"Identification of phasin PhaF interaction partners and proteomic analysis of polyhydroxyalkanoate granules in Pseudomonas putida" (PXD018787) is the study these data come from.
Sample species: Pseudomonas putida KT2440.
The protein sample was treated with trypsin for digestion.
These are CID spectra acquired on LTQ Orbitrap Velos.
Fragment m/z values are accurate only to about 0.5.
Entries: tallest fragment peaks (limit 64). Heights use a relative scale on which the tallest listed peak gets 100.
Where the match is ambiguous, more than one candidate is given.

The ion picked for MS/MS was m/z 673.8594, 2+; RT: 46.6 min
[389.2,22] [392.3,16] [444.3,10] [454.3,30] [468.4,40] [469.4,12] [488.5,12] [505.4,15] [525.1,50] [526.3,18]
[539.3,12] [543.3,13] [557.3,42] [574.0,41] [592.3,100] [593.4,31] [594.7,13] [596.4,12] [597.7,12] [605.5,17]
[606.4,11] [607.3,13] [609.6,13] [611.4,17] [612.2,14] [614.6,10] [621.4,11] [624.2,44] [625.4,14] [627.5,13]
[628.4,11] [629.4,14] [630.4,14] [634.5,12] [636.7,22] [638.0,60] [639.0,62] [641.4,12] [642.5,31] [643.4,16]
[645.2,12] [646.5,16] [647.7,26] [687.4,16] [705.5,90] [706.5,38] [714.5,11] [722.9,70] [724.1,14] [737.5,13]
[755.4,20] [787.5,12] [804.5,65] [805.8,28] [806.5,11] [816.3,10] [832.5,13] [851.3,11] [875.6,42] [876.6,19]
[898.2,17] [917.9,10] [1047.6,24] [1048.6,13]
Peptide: EAVD(+57.02)AVLSITGSK 0.90
Mods: carbamidomethylation on D4
Elemental formula: C57H99N15O22
Precursor mass error: -3.5 ppm
Explained intensity: 44%
Bonds covered: 9 of 12
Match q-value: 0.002
Source protein: Poly(3-hydroxyalkanoate) polymerase 1 (phaA, Q88D25)
Location: 276-288
Species: Pseudomonas putida
Annotation:
392.3: y4
505.4: y5
592.3: y6
705.5: y7
804.5: y8
875.6: y9
1047.6: y10
574.0: y11++
609.6: y12++
543.3: b5
642.5: b6
755.4: b7
687.4: y7-H2O
787.5: y8-NH3
454.3: b4-H2O
737.5: b7-H2O
444.3: a4
593.4: y6 iso1
643.4: b6 iso1
706.5: y7 iso1
876.6: y9 iso1
1048.6: y10 iso1